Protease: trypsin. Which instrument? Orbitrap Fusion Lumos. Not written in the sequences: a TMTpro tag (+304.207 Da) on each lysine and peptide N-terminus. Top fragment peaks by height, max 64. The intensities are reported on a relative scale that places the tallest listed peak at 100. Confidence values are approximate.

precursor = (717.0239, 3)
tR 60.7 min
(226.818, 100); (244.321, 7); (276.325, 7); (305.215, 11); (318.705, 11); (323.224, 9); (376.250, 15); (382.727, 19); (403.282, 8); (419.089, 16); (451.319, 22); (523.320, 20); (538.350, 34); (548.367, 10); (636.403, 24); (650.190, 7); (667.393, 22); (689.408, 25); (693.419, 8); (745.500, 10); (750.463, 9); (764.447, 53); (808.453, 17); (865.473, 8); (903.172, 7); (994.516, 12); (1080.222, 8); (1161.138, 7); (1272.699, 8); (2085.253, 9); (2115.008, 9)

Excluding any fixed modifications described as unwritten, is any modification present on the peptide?
Yes, it carries oxidation on M8.

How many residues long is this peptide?
14 residues in total.

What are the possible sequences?
AFLGDGEM[Oxidation]DEPESK
Confidence: 0.99

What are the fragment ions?
305.215 -> cleaved tag, 376.250 -> b_1, 382.727 -> y_4++, 451.319 -> y_1, 523.320 -> b_2, 538.350 -> y_2, 636.403 -> b_3, 667.393 -> y_3, 693.419 -> b_4, 764.447 -> y_4, 808.453 -> b_5, 865.473 -> b_6, 994.516 -> b_7